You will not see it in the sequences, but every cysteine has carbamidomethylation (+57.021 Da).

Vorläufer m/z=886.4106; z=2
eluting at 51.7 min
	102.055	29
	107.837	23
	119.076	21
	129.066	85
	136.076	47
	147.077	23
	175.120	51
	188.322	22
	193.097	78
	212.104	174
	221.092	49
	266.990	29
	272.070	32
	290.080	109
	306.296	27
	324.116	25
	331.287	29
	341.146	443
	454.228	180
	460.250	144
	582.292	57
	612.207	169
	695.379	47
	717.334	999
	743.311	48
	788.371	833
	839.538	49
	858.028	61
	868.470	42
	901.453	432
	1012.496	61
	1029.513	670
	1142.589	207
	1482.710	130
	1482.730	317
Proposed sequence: ECPNEIQIAPCPSTR
Match confidence: 99%
Chemical formula: C72H118N22O26S2
Precursor error: +2.1 ppm
Explained intensity: 86%
Backbone bonds with an ion: 8 of 14
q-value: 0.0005
Stretches of unproven order: E1-C2, P3-E5, P10-C11, P12-T14
Fragment matches: 175.120 is y1, 460.250 is y4, 717.334 is y6, 788.371 is y7, 901.453 is y8, 1029.513 is y9, 1142.589 is y10, 1482.730 is y13, 290.080 is b2, 743.311 is b6, 1012.496 is y9-NH3, 272.070 is b2-H2O, 612.207 is b5-H2O, 102.055 is a1, 212.104 is internal PN, 341.146 is internal PNE, 454.228 is internal PNEI, 582.292 is internal PNEIQ

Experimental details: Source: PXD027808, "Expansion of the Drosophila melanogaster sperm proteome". Species sampled: Drosophila melanogaster. Sample conditions: strain: w1118; material: sperm from seminal vesicles; time: 7 days old; medium: cornmeal medium. enzyme=trypsin. Acquisition was done on Q Exactive.